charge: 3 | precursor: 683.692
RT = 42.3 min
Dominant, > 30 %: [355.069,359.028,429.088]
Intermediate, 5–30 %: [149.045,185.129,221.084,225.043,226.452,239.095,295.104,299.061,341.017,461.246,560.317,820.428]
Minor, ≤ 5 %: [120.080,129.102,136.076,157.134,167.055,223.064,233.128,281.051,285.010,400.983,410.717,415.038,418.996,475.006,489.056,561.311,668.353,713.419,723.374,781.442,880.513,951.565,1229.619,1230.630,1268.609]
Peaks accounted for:
  461.246 y4
  560.317 y5
  723.374 y6
  820.428 y7
  410.717 y7++
  1268.609 y11
  185.129 b2
  668.353 b7
  781.442 b8
  880.513 b9
  1229.619 b12
  157.134 a2
  120.080 immonium F
  136.076 immonium Y
First choice: LAAFGAHIVAYDPYVSQAR
Confidence: 90%
Bond coverage: 8 of 18; Order not fixed by the main ion series: L1-A2, A3-H7, A10-D12, S16-R19

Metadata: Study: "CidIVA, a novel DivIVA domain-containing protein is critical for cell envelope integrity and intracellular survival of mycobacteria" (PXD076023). Peptides were produced with trypsin as the protease. Fragmentation by HCD; spectra measured on orbitrap.